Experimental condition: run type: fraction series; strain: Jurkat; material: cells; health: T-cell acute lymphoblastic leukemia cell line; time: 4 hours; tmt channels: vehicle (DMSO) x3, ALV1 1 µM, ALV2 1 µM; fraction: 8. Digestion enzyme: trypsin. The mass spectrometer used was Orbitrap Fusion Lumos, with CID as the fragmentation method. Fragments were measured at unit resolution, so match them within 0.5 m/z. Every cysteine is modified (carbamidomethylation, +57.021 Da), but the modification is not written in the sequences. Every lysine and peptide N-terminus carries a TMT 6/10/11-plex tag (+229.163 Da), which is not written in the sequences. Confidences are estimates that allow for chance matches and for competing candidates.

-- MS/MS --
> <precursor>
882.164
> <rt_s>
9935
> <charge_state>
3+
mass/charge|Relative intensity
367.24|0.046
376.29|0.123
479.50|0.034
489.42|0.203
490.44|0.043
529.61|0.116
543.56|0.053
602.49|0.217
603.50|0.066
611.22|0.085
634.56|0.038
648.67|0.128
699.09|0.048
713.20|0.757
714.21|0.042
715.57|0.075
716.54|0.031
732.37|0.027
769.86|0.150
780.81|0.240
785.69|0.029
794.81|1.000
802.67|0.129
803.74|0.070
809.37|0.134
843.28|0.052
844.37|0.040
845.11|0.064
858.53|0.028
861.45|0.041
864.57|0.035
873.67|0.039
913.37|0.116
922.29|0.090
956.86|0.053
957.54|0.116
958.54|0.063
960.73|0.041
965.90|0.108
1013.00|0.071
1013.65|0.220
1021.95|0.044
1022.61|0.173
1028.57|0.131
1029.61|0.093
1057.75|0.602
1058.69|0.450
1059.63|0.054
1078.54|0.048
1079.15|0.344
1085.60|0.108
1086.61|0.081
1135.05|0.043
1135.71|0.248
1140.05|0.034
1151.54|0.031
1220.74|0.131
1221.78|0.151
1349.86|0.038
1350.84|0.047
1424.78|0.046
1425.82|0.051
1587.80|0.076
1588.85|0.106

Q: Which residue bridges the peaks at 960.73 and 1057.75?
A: The peaks are 97.02 apart, matching proline (P) with residue mass 97.05.

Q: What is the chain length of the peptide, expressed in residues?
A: 21 residues.

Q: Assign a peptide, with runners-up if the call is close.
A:
- HPGSSYVAGPLEYPSASLILK | 0.99

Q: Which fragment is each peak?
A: {"b1": 367.24, "y1": 376.29, "b7++": 479.50, "y2": 489.42, "y2 13C": 490.44, "y8++": 529.61, "b9++": 543.56, "y3": 602.49, "y3 13C": 603.50, "y9++": 611.22, "b11++": 648.67, "b12++": 713.20, "y4": 715.57, "y4 13C": 716.54, "y12++": 780.81, "b13++": 794.81, "y5": 802.67, "y5 13C": 803.74, "y13++": 809.37, "b6": 858.53, "y6": 873.67, "b16++": 922.29, "b7": 957.54, "b7 13C": 958.54, "y7": 960.73, "b17++": 965.90, "b8": 1028.57, "b8 13C": 1029.61, "y8": 1057.75, "y8 13C": 1058.69, "b19++": 1078.54, "b9": 1085.60, "b9 13C": 1086.61, "b20++": 1135.05, "y9": 1220.74, "y10": 1349.86, "b12": 1424.78, "b12 13C": 1425.82, "b13": 1587.80}

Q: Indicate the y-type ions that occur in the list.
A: y1, y2, y3, y4, y5, y6, y7, y8, y9, y10, y12 and y13.

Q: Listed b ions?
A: b1, b6, b7, b8, b9, b11, b12, b13, b16, b17, b19 and b20.

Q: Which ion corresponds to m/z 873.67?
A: mz=873.67; ion=y6; description=the last 6 residues (ASLILK), charge 1+